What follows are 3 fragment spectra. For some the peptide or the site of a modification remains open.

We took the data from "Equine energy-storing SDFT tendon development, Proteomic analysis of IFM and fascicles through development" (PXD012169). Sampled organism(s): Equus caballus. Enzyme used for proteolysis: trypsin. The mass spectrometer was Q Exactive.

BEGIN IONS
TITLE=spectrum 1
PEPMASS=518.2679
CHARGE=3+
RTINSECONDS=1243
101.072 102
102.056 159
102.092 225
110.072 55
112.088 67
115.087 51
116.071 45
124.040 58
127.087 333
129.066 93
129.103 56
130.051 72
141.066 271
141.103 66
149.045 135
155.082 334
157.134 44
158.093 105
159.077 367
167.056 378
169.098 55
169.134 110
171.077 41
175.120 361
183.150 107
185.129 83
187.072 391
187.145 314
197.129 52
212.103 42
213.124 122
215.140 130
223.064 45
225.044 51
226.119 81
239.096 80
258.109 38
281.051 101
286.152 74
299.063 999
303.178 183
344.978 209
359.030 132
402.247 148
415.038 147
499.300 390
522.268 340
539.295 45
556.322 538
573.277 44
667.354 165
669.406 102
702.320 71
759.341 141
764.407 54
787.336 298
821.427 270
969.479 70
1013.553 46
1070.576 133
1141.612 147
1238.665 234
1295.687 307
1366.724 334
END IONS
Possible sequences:
#1 EGGPASGWAGLLPGGAR, leaning, 75%
#2 none of these, doubtful, 25%
Assigned peaks: 102.056 [a1], 112.088 [Imm-R-NH3], 158.093 [y1-NH3], 159.077 [a2], 175.120 [y1], 187.072 [b2], 212.103 [GGP internal], 226.119 [GPA internal], 286.152 [y3-NH3], 303.178 [y3], 1141.612 [y12], 1366.724 [y15]

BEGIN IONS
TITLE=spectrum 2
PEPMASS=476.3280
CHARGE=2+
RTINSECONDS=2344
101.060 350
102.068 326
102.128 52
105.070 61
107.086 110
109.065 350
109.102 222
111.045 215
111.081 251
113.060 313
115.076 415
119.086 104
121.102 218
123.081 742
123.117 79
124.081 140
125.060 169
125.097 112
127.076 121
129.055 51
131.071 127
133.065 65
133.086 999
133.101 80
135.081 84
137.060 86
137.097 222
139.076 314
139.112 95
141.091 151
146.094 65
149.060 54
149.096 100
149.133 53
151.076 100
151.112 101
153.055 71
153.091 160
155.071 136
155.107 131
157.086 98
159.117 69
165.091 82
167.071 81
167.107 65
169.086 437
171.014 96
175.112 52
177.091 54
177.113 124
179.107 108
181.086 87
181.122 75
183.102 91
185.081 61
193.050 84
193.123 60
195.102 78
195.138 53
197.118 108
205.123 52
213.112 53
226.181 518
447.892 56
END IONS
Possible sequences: no confident match

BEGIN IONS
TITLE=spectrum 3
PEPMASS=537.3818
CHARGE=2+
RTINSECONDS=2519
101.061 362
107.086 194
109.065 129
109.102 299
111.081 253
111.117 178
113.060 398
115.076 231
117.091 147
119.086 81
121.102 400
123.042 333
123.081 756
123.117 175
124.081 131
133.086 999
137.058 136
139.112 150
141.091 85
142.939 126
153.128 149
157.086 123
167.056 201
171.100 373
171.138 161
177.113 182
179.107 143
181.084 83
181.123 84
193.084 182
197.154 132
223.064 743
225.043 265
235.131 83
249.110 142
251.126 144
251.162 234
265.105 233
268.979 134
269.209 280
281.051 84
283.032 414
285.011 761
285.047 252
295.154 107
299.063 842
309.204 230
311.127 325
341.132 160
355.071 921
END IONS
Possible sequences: unidentified